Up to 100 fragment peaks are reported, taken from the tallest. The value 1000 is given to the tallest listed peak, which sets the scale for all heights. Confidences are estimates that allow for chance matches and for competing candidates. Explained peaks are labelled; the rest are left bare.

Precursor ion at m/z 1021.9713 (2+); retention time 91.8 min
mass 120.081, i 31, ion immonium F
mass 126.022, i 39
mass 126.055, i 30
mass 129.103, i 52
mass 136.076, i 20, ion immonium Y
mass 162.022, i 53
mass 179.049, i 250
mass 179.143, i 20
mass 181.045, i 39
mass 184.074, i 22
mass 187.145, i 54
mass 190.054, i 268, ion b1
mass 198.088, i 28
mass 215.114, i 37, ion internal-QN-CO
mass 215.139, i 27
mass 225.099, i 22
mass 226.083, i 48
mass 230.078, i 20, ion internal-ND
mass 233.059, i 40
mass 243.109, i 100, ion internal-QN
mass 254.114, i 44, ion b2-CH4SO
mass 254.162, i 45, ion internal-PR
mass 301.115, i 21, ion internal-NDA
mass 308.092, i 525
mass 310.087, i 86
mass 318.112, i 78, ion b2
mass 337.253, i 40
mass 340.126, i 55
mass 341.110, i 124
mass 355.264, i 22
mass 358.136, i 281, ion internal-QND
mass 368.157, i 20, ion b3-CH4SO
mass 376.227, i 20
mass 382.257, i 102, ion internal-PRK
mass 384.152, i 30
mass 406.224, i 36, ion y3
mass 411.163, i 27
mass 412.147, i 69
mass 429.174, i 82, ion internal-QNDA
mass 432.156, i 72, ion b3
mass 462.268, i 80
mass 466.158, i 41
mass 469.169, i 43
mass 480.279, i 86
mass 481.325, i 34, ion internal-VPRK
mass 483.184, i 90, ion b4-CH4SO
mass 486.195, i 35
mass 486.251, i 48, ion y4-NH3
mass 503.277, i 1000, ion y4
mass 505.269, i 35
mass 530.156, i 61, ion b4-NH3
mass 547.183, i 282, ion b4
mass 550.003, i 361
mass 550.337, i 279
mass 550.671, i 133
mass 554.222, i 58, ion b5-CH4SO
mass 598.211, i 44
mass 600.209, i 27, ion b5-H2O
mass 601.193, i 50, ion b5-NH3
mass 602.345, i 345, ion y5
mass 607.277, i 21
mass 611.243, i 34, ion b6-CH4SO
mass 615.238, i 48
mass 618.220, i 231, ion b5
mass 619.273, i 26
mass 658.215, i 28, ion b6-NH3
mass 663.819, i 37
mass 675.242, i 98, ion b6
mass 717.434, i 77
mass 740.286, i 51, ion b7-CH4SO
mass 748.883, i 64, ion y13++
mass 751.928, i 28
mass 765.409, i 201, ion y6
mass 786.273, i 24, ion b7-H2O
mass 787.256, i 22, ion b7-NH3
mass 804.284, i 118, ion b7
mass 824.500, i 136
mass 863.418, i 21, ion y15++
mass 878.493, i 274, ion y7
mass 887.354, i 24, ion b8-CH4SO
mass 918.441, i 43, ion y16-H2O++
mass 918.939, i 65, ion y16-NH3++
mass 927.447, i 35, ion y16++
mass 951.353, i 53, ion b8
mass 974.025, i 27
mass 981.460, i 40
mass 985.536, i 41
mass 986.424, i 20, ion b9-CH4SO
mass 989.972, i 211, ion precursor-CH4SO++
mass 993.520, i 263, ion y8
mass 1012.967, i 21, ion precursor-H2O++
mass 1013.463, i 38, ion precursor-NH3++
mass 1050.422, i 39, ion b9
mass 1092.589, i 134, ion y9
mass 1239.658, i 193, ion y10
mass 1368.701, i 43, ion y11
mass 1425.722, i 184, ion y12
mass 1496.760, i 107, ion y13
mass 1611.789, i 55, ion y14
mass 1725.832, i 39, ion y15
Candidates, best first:
* (+42.01)-M(+15.99)QNDAGEFVDLYVPRKC	0.99
Share of listed intensity explained: 64%
Neutral mass: 2041.928 Da
Residues whose order the peaks leave open: R15-C17

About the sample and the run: Organism(s): Mus musculus. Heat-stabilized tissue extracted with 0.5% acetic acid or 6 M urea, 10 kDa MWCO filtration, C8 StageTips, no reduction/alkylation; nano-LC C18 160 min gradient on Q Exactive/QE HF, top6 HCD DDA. Take into account that no protease digestion was applied to these peptides. For these spectra the fragmentation method was HCD.